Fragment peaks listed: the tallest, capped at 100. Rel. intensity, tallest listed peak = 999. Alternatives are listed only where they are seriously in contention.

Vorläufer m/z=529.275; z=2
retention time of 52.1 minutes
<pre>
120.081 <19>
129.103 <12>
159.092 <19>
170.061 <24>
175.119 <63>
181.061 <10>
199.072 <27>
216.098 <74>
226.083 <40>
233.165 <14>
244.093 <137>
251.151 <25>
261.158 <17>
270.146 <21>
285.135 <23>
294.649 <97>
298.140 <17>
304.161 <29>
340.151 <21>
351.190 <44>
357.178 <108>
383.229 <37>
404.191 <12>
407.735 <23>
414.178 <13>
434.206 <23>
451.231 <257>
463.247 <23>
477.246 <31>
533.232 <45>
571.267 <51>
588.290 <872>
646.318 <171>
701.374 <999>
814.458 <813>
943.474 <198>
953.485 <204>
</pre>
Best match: NELLHFER [99%]
Elemental formula: C47H72N14O14 | Matched intensity: 81% | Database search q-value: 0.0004 | Source protein: Basement membrane-specific heparan sulfate proteoglycan core protein (HSPG2, P98160) | Observed mass: 1056.535 Da
Ions assigned: imm(F) = 120.081, y1 = 175.119, a2 = 216.098, b2-H2O = 226.083, b2 = 244.093, int. LH = 251.151, int. HF = 285.135, y4^2+ = 294.649, y2 = 304.161, b3-NH3 = 340.151, y5^2+ = 351.190, b3 = 357.178, y6^2+ = 407.735, int. HFE = 414.178, y3-NH3 = 434.206, y3 = 451.231, y7-H2O^2+ = 463.247, y4-NH3 = 571.267, y4 = 588.290, y5 = 701.374, y6 = 814.458

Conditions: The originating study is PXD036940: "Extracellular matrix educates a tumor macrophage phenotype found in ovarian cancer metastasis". Source organism: Homo sapiens. Sample conditions: clinical group: ovarian cancer metastasis; extract: ECM enrichment, urea solubilization, trypsin digest. Enzyme: trypsin. The peptides were measured on Q Exactive.